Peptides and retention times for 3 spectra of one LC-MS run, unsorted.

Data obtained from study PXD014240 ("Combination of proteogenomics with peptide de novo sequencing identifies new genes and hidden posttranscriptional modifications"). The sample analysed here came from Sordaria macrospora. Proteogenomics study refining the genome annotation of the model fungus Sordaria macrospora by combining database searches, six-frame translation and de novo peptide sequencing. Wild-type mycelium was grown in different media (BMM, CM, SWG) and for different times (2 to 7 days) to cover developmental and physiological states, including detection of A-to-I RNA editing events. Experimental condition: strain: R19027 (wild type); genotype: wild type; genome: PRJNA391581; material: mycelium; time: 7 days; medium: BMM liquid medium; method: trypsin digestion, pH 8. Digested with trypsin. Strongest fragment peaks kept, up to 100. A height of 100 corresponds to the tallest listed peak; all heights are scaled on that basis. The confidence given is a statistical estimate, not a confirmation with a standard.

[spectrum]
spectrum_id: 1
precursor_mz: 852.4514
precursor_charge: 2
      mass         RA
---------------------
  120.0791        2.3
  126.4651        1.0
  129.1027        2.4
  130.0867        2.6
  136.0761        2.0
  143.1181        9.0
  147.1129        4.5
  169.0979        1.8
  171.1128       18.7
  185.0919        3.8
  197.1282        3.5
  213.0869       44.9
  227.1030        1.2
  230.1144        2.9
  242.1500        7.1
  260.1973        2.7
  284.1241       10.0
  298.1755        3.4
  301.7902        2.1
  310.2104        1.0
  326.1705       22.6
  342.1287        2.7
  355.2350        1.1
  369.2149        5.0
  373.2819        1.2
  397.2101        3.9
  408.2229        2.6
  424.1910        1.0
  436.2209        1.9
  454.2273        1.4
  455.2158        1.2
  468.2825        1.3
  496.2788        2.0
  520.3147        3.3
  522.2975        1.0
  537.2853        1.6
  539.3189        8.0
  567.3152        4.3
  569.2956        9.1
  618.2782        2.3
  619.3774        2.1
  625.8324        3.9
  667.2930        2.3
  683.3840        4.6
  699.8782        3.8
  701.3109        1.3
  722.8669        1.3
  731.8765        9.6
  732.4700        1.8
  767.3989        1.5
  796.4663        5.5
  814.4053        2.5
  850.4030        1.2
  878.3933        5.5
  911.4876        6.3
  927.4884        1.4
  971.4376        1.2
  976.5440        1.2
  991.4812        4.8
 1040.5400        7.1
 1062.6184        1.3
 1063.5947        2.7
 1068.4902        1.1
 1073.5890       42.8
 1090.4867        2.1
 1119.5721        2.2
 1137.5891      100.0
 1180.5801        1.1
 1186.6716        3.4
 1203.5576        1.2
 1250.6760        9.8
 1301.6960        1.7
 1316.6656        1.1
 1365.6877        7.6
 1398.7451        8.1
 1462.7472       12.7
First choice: GLAPDLPEDLYM[+15.9949]LIK (prob. 99%)
Assigned peaks:
  129.1027 y(1)-H2O
  130.0867 y(1)-NH3
  136.0761 imm(Y)
  143.1181 a(2)
  147.1129 y(1)
  169.0979 AP internal
  171.1128 b(2)
  185.0919 PD-CO internal
  213.0869 PD internal
  227.1030 PE internal
  242.1500 b(3)
  260.1973 y(2)
  284.1241 APD internal
  326.1705 PDL internal
  342.1287 PED internal
  373.2819 y(3)
  397.2101 LAPD internal
  424.1910 LYM[+15.9949] internal
  436.2209 b(5)-H2O
  454.2273 b(5)
  455.2158 DLPE internal
  520.3147 y(4)
  539.3189 a(6)
  567.3152 b(6)
  569.2956 y(9)^2
  618.2782 PEDLY internal
  619.3774 y(5)-CH4SO
  625.8324 y(10)^2
  667.2930 PDLPED internal
  683.3840 y(5)
  699.8782 y(12)-CH4SO^2
  722.8669 y(12)-H2O^2
  731.8765 y(12)^2
  732.4700 y(6)-CH4SO
  767.3989 y(13)^2
  796.4663 y(6)
  911.4876 y(7)
  1040.5400 y(8)
  1073.5890 y(9)-CH4SO
  1119.5721 y(9)-H2O
  1137.5891 y(9)
  1186.6716 y(10)-CH4SO
  1250.6760 y(10)
  1301.6960 y(11)-CH4SO
  1365.6877 y(11)
  1398.7451 y(12)-CH4SO
  1462.7472 y(12)
Elution time: 95.7 minutes

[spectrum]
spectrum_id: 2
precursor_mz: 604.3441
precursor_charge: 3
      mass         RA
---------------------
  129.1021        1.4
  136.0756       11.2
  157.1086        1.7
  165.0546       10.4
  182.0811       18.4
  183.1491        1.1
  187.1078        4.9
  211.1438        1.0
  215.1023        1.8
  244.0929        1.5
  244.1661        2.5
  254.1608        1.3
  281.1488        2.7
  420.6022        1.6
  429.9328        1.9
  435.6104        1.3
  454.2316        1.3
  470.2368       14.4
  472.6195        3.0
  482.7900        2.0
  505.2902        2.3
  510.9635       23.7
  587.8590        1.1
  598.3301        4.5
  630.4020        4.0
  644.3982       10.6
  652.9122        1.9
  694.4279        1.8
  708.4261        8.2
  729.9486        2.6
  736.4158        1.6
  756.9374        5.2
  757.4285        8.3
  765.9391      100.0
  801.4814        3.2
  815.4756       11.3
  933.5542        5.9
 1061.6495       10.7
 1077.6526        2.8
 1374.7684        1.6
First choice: RPTDKPLRLPLQDVY (prob. 99%)
Assigned peaks:
  136.0756 imm(Y)
  182.0811 y(1)
  183.1491 PL-CO internal
  187.1078 DV-CO internal
  211.1438 PL internal
  215.1023 DV internal
  244.0929 QD internal
  254.1608 b(2)
  281.1488 y(2)
  454.2316 PLQD internal
  470.2368 b(4)
  482.7900 b(8)^2
  587.8590 b(10)^2
  598.3301 b(5)
  644.3982 b(11)^2
  708.4261 b(12)^2
  756.9374 b(13)-H2O^2
  757.4285 b(13)-NH3^2
  765.9391 b(13)^2
  815.4756 b(14)^2
  1077.6526 b(9)
Elution time: 46.9 minutes

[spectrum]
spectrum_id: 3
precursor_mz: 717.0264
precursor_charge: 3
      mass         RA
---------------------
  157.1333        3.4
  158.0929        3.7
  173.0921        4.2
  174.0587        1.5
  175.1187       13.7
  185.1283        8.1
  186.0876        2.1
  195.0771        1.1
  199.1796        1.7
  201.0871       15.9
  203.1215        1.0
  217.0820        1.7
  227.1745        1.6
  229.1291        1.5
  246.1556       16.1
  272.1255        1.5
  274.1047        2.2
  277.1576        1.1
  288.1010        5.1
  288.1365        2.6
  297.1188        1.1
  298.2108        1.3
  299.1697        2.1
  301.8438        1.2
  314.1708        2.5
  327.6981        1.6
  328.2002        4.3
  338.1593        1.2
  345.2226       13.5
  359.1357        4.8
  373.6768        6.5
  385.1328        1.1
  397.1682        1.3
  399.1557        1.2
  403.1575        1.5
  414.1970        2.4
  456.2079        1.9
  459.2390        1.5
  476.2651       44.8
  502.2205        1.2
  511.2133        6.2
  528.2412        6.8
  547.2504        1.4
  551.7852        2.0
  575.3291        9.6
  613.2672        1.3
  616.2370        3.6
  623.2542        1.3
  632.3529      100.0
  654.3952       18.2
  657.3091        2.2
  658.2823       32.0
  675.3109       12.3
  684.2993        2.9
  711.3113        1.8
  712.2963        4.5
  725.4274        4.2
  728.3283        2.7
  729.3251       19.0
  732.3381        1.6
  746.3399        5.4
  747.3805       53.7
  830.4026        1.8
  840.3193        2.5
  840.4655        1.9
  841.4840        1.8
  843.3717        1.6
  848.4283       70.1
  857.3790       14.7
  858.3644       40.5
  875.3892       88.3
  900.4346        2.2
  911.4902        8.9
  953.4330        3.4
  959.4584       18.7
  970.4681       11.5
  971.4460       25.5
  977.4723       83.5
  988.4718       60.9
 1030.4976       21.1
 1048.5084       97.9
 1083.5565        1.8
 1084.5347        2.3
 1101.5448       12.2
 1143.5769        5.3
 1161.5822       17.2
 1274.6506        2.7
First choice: QGLN[+0.9840]NFAEILAETDGVMVAR (prob. 95%)
Assigned peaks:
  157.1333 LA-CO internal
  158.0929 a(2)
  173.0921 AE-CO internal
  175.1187 y(1)
  185.1283 LA internal
  186.0876 b(2)
  199.1796 IL-CO internal
  201.0871 AE internal
  217.0820 TD internal
  227.1745 IL internal
  229.1291 y(2)-NH3
  246.1556 y(2)
  272.1255 DGV internal
  274.1047 TDG internal
  288.1365 GVM internal
  298.2108 ILA internal
  299.1697 b(3)
  314.1708 AEI internal
  328.2002 y(3)-NH3
  345.2226 y(3)
  397.1682 b(4)-NH3
  414.1970 b(4)
  459.2390 y(4)-NH3
  476.2651 y(4)
  511.2133 b(5)-NH3
  528.2412 b(5)
  575.3291 y(5)
  632.3529 y(6)
  658.2823 b(6)-NH3
  675.3109 b(6)
  728.3283 b(7)-H2O
  729.3251 b(7)-NH3
  746.3399 b(7)
  747.3805 y(7)
  848.4283 y(8)
  857.3790 b(8)-H2O
  858.3644 b(8)-NH3
  875.3892 b(8)
  959.4584 y(9)-H2O
  970.4681 b(9)-H2O
  971.4460 b(9)-NH3
  977.4723 y(9)
  988.4718 b(9)
  1030.4976 y(10)-H2O
  1048.5084 y(10)
  1083.5565 b(10)-H2O
  1084.5347 b(10)-NH3
  1101.5448 b(10)
  1143.5769 y(11)-H2O
  1161.5822 y(11)
Elution time: 100.5 minutes